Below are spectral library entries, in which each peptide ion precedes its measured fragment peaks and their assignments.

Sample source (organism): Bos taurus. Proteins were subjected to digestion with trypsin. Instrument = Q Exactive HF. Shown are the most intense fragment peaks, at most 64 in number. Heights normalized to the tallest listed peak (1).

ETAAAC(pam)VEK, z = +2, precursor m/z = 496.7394
(72.90) 0.06
(74.06) 0.11 (imm. T)
(84.04) 0.11 (imm. E-H2O)
(84.08) 0.12 (imm. K-NH3)
(86.10) 0.56
(102.06) 0.18 (a1)
(102.14) 0.07
(110.07) 0.10
(115.09) 0.15 (internal AA-CO)
(129.10) 0.30 (y1-H2O)
(130.09) 0.11 (y1-NH3)
(136.08) 0.11
(140.07) 0.30
(143.08) 0.23 (internal AA)
(147.06) 0.08
(147.11) 0.24 (y1)
(167.08) 0.08
(175.12) 0.30
(185.09) 0.54
(195.08) 0.12
(201.09) 0.08
(203.10) 0.26 (a2)
(209.10) 0.16
(212.96) 0.14
(212.98) 0.15
(213.09) 0.41 (b2-H2O)
(218.10) 0.09 (internal AC(pam)-CO)
(231.10) 0.25 (b2)
(238.12) 0.46
(240.13) 0.15
(245.27) 0.07
(245.30) 0.07
(246.09) 0.08 (internal AC(pam))
(258.14) 0.16 (y2-H2O)
(266.11) 0.37
(276.16) 0.22 (y2)
(284.12) 0.50 (b3-H2O)
(311.17) 0.10
(327.17) 0.21
(333.19) 0.11
(337.15) 0.11
(355.16) 0.39 (b4-H2O)
(375.22) 0.15 (y3)
(408.71) 0.07
(432.26) 0.09
(446.96) 0.08
(479.27) 0.27
(489.27) 0.11
(536.29) 0.08
(549.27) 0.66 (y4)
(620.30) 1.00 (y5)
(647.31) 0.16
(691.34) 0.63 (y6)
(730.32) 0.14
(762.38) 0.57 (y7)
(983.21) 0.08
ID confidence: firm, 99%

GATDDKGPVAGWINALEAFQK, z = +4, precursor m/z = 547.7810
(157.13) 0.09 (internal AL-CO)
(158.09) 0.13 (internal NA-CO)
(159.09) 0.96 (imm. W)
(175.12) 0.19
(185.13) 0.08 (internal AL)
(186.09) 0.13 (internal NA)
(191.11) 0.08
(198.13) 0.10
(201.09) 0.10 (internal EA)
(201.12) 0.12
(216.11) 0.09 (internal GW-CO)
(217.14) 0.08
(219.11) 0.09 (internal AF)
(228.13) 0.20 (internal IN)
(233.17) 0.12
(240.13) 0.10
(243.13) 0.13 (internal LE)
(244.11) 0.19 (internal GW)
(249.13) 0.08
(257.16) 0.14 (y2-H2O)
(258.15) 0.20 (y2-NH3)
(275.17) 0.13 (y2)
(276.13) 0.13 (internal FQ)
(303.56) 0.10
(314.17) 0.08 (internal ALE)
(315.14) 0.15 (internal AGW)
(325.19) 0.08 (internal GPVA)
(355.90) 0.08
(398.21) 0.10 (internal DKGP)
(422.24) 0.25 (y3)
(428.22) 0.10
(493.28) 0.46 (y4)
(498.22) 0.15
(530.30) 0.13
(555.28) 0.12
(569.28) 0.16 (b12-H2O^2+)
(578.29) 0.09
(584.30) 0.10
(592.31) 0.10
(604.31) 0.24 (y5-H2O)
(612.30) 0.11
(622.32) 1.00 (y5)
(645.29) 0.10 (b7)
(661.35) 0.10
(663.35) 0.15
(679.35) 0.16
(713.34) 0.10
(720.38) 0.22
(727.36) 0.11 (b15^2+)
(735.40) 0.50 (y6)
(736.41) 0.11
(806.45) 0.32 (y7)
(810.40) 0.13
(816.43) 0.08
(823.40) 0.14 (b9-H2O)
(833.45) 0.14
(841.41) 0.23 (b9)
(867.56) 0.08
(892.55) 0.17
(920.49) 0.36 (y8)
(951.46) 0.17 (b11-H2O)
(969.46) 0.34 (b11)
(1155.55) 0.15 (b12)
(1609.65) 0.08
ID confidence: firm, 99%